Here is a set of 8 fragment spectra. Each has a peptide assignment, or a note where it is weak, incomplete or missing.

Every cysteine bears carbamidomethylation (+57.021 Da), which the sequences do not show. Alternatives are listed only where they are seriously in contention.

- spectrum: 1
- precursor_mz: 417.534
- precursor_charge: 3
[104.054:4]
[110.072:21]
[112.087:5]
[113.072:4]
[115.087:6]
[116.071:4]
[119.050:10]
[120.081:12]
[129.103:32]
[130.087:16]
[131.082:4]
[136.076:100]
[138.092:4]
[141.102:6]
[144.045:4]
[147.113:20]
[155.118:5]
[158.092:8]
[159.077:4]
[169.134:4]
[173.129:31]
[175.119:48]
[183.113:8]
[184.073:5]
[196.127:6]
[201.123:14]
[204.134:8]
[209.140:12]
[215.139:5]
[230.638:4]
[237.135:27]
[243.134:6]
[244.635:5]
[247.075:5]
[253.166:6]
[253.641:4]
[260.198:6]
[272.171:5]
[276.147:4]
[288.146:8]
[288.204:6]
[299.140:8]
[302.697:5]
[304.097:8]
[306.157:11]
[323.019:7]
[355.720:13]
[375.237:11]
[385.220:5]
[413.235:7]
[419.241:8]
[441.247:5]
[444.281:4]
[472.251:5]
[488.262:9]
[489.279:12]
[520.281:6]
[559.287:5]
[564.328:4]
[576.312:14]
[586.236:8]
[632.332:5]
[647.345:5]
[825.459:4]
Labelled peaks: 110.072 immonium H; 112.087 immonium R-NH3; 158.092 y1-NH3; 175.119 y1; 209.140 a2; 237.135 b2; 253.641 b5-H3PO4^2; 288.204 y2; 306.157 b3-H3PO4; 375.237 y3; 419.241 b4-H3PO4; 472.251 y4-NH3; 489.279 y4; 559.287 y5-NH3; 576.312 y5; 586.236 b5-H2O; 647.345 y6
Best match: HVS(+79.97)LSASNSLR
Confidence in the match: 85%
Alternatives: HVSLS(+79.97)ASNSLR - 15%
Too few site-determining ions to place the modification firmly.

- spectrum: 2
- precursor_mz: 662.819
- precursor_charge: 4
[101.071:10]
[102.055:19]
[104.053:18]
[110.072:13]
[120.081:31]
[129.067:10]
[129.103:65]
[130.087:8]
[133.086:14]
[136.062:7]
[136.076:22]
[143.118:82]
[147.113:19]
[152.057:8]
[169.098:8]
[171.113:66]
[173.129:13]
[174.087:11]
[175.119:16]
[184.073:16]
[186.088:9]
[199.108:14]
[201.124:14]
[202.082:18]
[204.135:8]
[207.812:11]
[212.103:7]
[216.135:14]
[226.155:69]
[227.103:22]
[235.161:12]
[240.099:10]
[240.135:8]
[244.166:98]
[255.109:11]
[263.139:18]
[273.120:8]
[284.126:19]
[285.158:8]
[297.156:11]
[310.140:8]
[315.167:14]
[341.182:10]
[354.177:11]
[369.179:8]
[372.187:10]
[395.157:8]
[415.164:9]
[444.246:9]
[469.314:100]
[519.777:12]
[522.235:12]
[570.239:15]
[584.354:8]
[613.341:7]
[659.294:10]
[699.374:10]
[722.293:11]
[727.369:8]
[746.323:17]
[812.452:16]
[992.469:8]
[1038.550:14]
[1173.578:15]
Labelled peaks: 102.055 immonium E; 104.053 immonium M; 129.103 y1-H2O; 130.087 y1-NH3; 143.118 a2; 147.113 y1; 169.098 internal PA; 171.113 b2; 173.129 internal SI-CO; 174.087 internal NS-CO; 184.073 internal NS-H2O; 186.088 internal AN; 199.108 internal EP-CO; 201.124 internal SI; 202.082 internal NS; 216.135 internal SK; 226.155 y2-H2O; 227.103 internal EP; 235.161 y4^2; 244.166 y2; 255.109 internal ANS-H2O; 273.120 internal ANS; 284.126 internal PAD; 285.158 b3; 297.156 internal NSI-H2O; 315.167 internal NSI; 341.182 y6-H2O^2; 354.177 b4-H2O; 372.187 b4; 415.164 internal PADM; 444.246 internal VSKE; 469.314 y4; 519.777 y9^2; 570.239 internal PELDD; 699.374 y6; 812.452 y7; 1038.550 y9
Best match: VANSIVSKEPADMST(+79.97)PELDDPKPK
Confidence in the match: 40%
Alternatives: VANSIVS(+79.97)KEPADMSTPELDDPKPK - 25%; VANSIVSKEPADMS(+79.97)TPELDDPKPK - 25%
Too few site-determining ions to place the modification firmly.

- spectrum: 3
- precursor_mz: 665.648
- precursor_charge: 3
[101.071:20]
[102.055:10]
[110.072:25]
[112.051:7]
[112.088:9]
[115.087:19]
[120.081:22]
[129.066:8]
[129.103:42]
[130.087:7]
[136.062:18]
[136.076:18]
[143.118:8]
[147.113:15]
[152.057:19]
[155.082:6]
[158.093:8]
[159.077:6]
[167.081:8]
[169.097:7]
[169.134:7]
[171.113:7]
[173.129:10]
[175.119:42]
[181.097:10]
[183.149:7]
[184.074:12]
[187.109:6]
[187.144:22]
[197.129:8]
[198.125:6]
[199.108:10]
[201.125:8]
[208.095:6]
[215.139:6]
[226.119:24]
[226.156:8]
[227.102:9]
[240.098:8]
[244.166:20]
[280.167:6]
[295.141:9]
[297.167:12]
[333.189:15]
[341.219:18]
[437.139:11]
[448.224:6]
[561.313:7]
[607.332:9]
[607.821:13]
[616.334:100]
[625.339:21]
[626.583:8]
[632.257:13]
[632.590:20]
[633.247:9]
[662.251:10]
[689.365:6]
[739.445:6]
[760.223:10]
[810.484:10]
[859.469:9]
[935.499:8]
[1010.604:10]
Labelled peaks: 101.071 immonium Q; 102.055 immonium E; 110.072 immonium H; 112.088 immonium R-NH3; 129.103 y1-H2O; 130.087 y1-NH3; 147.113 y1; 171.113 y3^2; 226.156 y2-H2O; 244.166 y2; 341.219 y3; 437.139 b4-H3PO4; 662.251 b6-H3PO4; 739.445 y6; 810.484 y7; 1010.604 y9
Best match: DDHS(+79.97)PQPQSLAIREPPK
Confidence in the match: 99%

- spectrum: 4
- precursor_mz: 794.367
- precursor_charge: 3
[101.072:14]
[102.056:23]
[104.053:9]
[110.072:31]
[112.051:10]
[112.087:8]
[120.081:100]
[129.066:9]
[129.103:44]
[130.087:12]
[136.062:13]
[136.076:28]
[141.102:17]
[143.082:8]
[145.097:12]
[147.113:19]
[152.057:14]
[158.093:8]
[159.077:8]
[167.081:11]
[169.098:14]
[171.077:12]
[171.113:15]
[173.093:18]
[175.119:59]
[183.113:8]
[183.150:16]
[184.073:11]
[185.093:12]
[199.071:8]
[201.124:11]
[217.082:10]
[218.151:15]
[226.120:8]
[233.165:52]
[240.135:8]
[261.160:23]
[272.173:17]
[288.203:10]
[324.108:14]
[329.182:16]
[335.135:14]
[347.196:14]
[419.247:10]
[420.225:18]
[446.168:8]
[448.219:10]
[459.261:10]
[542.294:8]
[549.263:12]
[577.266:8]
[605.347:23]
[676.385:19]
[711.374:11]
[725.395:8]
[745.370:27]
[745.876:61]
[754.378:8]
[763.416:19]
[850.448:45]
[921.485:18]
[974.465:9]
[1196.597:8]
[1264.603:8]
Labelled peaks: 104.053 immonium M; 112.087 immonium R-NH3; 120.081 immonium F; 158.093 y1-NH3; 175.119 y1; 233.165 a2; 261.160 b2; 288.203 y2; 419.247 y3; 605.347 y5; 676.385 y6; 763.416 y7; 850.448 y8; 921.485 y9; 974.465 b10-H3PO4; 1196.597 y12
Best match: IFGGSTDNLS(+79.97)ISSTASSASVMIR
Confidence in the match: 45%
Alternatives: IFGGS(+79.97)TDNLSISSTASSASVMIR - 25%; IFGGST(+79.97)DNLSISSTASSASVMIR - 10%; IFGGSTDNLSIS(+79.97)STASSASVMIR - 5%
Too few site-determining ions to place the modification firmly.

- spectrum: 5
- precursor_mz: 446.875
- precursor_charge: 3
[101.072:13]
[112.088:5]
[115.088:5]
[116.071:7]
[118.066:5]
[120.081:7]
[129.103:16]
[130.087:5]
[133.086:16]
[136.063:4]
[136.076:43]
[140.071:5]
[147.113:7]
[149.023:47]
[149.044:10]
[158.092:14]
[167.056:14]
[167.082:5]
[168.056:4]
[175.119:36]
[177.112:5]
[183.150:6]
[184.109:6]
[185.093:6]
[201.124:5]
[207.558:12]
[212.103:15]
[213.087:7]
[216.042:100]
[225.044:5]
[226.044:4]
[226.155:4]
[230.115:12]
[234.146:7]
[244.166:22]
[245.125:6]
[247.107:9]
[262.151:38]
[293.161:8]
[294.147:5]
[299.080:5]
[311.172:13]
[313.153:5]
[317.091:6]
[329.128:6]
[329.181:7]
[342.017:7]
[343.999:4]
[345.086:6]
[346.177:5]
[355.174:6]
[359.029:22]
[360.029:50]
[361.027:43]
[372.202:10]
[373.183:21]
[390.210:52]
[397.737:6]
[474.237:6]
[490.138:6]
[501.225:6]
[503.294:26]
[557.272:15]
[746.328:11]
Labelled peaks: 101.072 a1; 112.088 immonium R-NH3; 136.076 immonium Y; 158.092 y1-NH3; 175.119 y1; 212.103 b2-H2O; 213.087 b2-NH3; 216.042 immonium Y(ph); 230.115 b2; 245.125 y2-NH3; 262.151 y2; 311.172 b3-H2O; 329.181 b3; 372.202 y3-H2O; 373.183 y3-NH3; 390.210 y3; 474.237 b4-H2O; 503.294 y4; 746.328 y5
Best match: QTVYTY(+79.97)IQSR
Confidence in the match: 80%
Alternatives: QTVYT(+79.97)YIQSR - 20%
Too few site-determining ions to place the modification firmly.

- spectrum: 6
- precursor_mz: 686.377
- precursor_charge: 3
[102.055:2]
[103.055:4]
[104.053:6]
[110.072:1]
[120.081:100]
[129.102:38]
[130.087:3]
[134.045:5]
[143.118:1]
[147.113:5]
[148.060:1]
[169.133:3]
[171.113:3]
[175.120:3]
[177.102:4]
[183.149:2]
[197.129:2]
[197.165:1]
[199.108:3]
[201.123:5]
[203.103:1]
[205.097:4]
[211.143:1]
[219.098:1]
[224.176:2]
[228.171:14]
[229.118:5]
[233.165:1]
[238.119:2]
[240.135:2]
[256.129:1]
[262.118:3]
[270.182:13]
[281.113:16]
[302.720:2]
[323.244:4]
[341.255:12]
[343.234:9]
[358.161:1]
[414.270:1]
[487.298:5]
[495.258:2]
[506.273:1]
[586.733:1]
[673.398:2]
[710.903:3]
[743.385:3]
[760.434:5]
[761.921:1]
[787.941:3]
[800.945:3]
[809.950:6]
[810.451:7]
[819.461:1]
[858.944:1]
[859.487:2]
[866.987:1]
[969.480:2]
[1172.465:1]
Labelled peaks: 129.102 y1-H2O; 130.087 y1-NH3; 147.113 y1; 211.143 b2-NH3; 228.171 b2; 238.119 internal PTG-H2O; 240.135 internal PAA; 256.129 internal PTG; 270.182 b5^2; 323.244 b3-H2O; 341.255 b3; 343.234 y3; 414.270 y4; 495.258 internal PTGPAA; 710.903 y15-H3PO4^2; 809.950 y17-H3PO4^2; 810.451 y17-H3PO4^2 iso1; 858.944 y17^2
Best match: VKIPTGPAATSRPVS(+79.97)TAPVK
Confidence in the match: 30%
Alternatives: VKIPTGPAATS(+79.97)RPVSTAPVK - 25%; VKIPTGPAATSRPVST(+79.97)APVK - 20%; VKIPTGPAAT(+79.97)SRPVSTAPVK - 10%
Too few site-determining ions to place the modification firmly.

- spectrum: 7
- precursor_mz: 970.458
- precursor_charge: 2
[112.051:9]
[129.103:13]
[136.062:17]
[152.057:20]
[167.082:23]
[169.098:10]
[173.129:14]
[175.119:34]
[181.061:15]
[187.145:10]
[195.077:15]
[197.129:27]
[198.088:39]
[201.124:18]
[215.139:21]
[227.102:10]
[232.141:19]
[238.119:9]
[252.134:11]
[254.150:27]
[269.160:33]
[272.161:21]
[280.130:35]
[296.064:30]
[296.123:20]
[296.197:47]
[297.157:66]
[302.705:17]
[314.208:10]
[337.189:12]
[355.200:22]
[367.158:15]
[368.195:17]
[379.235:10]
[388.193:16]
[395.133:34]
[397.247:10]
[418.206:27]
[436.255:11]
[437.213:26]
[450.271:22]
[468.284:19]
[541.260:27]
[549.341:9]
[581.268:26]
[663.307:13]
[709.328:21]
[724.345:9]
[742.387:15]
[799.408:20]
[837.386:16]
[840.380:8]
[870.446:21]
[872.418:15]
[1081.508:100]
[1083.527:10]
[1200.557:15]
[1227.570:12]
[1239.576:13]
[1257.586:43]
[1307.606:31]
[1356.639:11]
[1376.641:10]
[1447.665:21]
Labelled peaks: 175.119 y1; 187.145 a2; 197.129 b2-H2O; 215.139 b2; 232.141 y2; 254.150 internal TVA-H2O; 272.161 internal TVA; 296.197 b3-H2O; 314.208 b3; 355.200 internal PSGL; 388.193 y4-H3PO4; 468.284 b5-H2O; 742.387 y8-H3PO4; 799.408 y9-H3PO4; 870.446 y10-H3PO4; 1200.557 y14-H3PO4; 1257.586 y15-H3PO4; 1356.639 y16-H3PO4
Best match: LTVATVGGGSEAGPSGLSS(+79.97)GR
Confidence in the match: 70%
Alternatives: LTVATVGGGSEAGPSGLS(+79.97)SGR - 30%
Too few site-determining ions to place the modification firmly.

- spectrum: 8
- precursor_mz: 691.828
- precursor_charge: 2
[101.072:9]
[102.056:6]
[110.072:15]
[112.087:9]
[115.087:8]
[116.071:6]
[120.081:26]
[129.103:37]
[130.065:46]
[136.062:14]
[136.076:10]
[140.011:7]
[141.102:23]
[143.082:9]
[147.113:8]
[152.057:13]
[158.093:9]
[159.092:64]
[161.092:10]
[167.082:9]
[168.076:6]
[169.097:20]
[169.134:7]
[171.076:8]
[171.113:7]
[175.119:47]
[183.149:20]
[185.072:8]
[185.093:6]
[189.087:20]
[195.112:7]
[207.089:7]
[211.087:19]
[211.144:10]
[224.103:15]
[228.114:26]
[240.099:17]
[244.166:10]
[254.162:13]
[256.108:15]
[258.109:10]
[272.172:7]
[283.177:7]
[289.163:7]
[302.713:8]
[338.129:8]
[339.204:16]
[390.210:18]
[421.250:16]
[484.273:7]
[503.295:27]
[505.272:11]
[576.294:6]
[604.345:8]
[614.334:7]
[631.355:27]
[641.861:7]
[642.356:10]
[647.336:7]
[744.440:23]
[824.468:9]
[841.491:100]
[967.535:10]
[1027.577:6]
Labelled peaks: 101.072 immonium Q; 112.087 immonium R-NH3; 158.093 y1-NH3; 159.092 immonium W; 161.092 a2; 171.076 b2-H2O; 175.119 y1; 183.149 internal PL-CO; 189.087 b2; 211.144 internal PL; 258.109 b3-H3PO4; 289.163 y2; 339.204 internal PLQ; 390.210 y3; 421.250 y7^2; 503.295 y4; 614.334 y5-NH3; 631.355 y5; 744.440 y6; 824.468 y7-NH3; 841.491 y7; 1027.577 y8
Best match: TSS(+79.97)WPLQLTNR
Confidence in the match: 75%
Alternatives: TS(+79.97)SWPLQLTNR - 20%
Too few site-determining ions to place the modification firmly.

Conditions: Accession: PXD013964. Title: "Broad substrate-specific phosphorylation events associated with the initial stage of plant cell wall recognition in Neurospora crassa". Organism: Neurospora crassa. Protein digestion was performed with trypsin. The measurements were made on Q Exactive.